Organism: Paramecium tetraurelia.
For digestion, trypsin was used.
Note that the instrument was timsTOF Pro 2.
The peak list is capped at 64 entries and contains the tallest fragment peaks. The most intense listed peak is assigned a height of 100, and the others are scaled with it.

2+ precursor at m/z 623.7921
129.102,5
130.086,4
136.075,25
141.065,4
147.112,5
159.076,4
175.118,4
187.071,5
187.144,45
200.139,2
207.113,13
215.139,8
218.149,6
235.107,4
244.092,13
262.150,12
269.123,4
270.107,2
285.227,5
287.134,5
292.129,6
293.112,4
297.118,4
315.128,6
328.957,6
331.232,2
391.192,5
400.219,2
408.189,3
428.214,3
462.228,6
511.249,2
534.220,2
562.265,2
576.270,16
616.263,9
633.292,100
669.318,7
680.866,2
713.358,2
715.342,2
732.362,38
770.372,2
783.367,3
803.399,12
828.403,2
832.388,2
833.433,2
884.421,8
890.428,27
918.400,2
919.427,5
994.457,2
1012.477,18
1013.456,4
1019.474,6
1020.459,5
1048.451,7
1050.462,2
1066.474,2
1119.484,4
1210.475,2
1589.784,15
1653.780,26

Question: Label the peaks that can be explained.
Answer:
y1	147.112
y3	408.189
y6	783.367
y7	884.421
y9	1012.477
b2	235.107
b3	292.129
y1-H2O	129.102
y1-NH3	130.086
y9-H2O	994.457
a2	207.113
Y immonium	136.075

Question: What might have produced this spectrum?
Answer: AYGATDFIC[+57.0215]TK - confident

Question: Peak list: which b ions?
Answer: b2 and b3.

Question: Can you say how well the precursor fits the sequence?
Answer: Calculated m/z: 623.7923; error: -0.3 ppm.